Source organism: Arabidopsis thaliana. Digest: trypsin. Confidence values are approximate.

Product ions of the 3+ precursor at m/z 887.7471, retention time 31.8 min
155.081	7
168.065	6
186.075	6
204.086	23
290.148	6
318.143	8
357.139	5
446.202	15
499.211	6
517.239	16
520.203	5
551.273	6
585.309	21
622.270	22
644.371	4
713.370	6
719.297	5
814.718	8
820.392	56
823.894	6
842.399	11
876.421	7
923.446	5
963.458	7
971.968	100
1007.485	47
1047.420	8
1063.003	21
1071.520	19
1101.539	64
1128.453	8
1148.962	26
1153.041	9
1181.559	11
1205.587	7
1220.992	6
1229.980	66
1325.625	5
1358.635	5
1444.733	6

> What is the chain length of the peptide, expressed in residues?
A total of 24 residues.

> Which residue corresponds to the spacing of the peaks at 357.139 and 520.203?
Delta = 163.064; match: tyrosine (Y) (residue mass 163.063).

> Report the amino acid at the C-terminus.
R (arginine).

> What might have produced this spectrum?
1. DSPGYQAPAQSDQSKPQYQPQQGR: confident

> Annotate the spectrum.
155.08 [int. PG], 318.14 [int. PGY], 357.14 [b(4)], 446.20 [int. PGYQ], 499.21 [int. PAQSD], 517.24 [int. PQYQ], 520.20 [b(5)], 551.27 [y(9)++], 585.31 [y(5)], 713.37 [y(6)], 719.30 [b(7)], 820.39 [y(22)+++], 823.89 [y(14)++], 876.42 [y(7)], 923.45 [y(16)++], 963.46 [y(17)-NH3++], 971.97 [y(17)++], 1007.49 [y(18)++], 1063.00 [y(19)-NH3++], 1071.52 [y(19)++], 1101.54 [y(9)], 1153.04 [y(20)++], 1181.56 [y(21)++], 1444.73 [y(12)]